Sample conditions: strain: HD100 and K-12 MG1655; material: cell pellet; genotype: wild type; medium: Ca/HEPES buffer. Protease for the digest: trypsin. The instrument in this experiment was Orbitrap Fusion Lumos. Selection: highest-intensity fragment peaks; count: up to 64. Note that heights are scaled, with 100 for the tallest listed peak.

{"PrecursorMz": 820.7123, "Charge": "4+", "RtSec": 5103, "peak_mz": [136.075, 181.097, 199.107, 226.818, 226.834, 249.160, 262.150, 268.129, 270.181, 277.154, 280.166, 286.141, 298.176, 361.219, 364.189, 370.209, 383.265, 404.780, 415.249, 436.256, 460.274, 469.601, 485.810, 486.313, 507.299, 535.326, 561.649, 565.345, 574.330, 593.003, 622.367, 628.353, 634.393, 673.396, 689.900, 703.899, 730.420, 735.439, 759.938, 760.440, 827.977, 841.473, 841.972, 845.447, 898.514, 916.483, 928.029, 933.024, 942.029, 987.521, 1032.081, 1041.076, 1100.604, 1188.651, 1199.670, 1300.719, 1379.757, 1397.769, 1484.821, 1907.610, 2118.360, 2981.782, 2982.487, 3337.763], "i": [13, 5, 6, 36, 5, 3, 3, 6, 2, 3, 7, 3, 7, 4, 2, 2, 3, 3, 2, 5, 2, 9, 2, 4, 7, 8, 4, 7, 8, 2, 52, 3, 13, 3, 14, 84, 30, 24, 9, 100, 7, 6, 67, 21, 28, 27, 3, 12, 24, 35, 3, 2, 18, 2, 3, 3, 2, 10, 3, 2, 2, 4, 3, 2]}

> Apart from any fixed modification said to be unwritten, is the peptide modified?
The answer is yes: a TMTpro tag on the N-terminus and a TMTpro tag on K1.

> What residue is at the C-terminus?
Arginine (R)

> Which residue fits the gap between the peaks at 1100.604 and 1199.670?
Subtraction gives 99.066, which matches the residue mass of valine (V) (99.068).

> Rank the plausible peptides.
[+304.2071]-K[+304.2071]AYGTNYLYLSPTVIAADGVNVVSR [0.99]

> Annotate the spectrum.
Y immonium at 136.075; PT-H2O internal at 181.097; PT internal at 199.107; YL-CO internal at 249.160; y2+ at 262.150; SPT-H2O internal at 268.129; YL internal at 277.154; LSP-H2O internal at 280.166; SPT internal at 286.141; LSP internal at 298.176; y3+ at 361.219; YLS internal at 364.189; GVNV internal at 370.209; b2++ at 404.780; b3++ at 486.313; b5++ at 565.345; y5+ at 574.330; b6++ at 622.367; y6+ at 673.396; b7++ at 703.899; y7+ at 730.420; b8++ at 760.440; b9++ at 841.972; y8+ at 845.447; b10++ at 898.514; y9+ at 916.483; b11-H2O++ at 933.024; b11++ at 942.029; y10+ at 987.521; b13-H2O++ at 1032.081; b13++ at 1041.076; y11+ at 1100.604; y12+ at 1199.670; y13+ at 1300.719; y14-H2O+ at 1379.757; y14+ at 1397.769

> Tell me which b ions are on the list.
b2, b3, b5, b6, b7, b8, b9, b10, b11 and b13.

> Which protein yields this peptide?
Alginate export domain-containing protein (Bd3348, Q6MI29), residues 51 to 75.

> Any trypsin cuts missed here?
Yes; the enzyme missed 1, after K1.

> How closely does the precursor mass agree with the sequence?
Since the calculated m/z is 820.7113, the error works out to +1.2 ppm.